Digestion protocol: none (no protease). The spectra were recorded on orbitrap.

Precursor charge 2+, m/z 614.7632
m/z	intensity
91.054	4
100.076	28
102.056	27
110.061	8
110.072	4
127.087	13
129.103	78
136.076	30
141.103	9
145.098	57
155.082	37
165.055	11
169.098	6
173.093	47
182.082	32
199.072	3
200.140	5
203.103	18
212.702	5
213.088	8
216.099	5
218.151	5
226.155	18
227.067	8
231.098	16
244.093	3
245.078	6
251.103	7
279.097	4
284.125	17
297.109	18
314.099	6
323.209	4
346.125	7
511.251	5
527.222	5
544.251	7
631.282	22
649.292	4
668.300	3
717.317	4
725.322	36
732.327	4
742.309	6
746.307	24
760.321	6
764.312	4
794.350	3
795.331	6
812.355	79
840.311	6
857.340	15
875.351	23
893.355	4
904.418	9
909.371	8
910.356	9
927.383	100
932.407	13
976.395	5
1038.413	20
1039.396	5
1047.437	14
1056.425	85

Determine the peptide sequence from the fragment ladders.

Precursor: m/z 614.7632; charge: 2+; neutral mass: 1227.512 Da.

y-ion series, C-terminus onward, starting at 19.018 (water plus a proton):
y1 182.082: +163.064 = Y
y2 297.109: +115.027 = D
y ion 668.300: +371.191 = an open gap
y ion 725.322: +57.022 = G
y ion 812.355: +87.033 = S
y ion 927.383: +115.028 = D
y ion 1056.425: +129.042 = E
Going from the last y ion to the whole peptide (MH+): 172.09 = possibly A + T (order not shown)

b series, read from the N-terminus, starting from a proton (1.007):
b2 173.093: +172.086 = possibly A + T (order not shown)
b ion 717.317: +544.224 = an open gap
b ion 932.407: +215.090 = possibly N + T, or Q + S (order not shown)
b ion 1047.437: +115.030 = D
Beyond the last b ion, up to the whole peptide (MH+, less water): 163.07 = Y

Joining the ladders at b 717.317 and y 668.300: 156.09 = R

Combined: (172.086 Da)EDSGR(215.090 Da)DY. These steps give only the mass of each gap.

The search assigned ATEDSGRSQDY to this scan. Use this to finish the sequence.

172.086 = AT (calculated 172.085)
215.090 = SQ (calculated 215.091)
Calculated mass 1227.500 Da; observed 1227.512 Da.

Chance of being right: 90%
Marked peaks:
182.082,y1
297.109,y2
668.300,y5
725.322,y6
812.355,y7
927.383,y8
1056.425,y9
173.093,b2
717.317,b7
932.407,b9
1047.437,b10
279.097,y2-18
794.350,y7-18
795.331,y7-17
909.371,y8-18
910.356,y8-17
1038.413,y9-18
1039.396,y9-17
155.082,b2-18
284.125,b3-18
145.098,a2
904.418,a9
203.103,internal-TE-28
213.088,internal-TE-18
216.099,internal-SQ
227.067,internal-ED-18
231.098,internal-TE
244.093,internal-QD
245.078,internal-ED
346.125,internal-TED
102.056,imm(E)
136.076,imm(Y)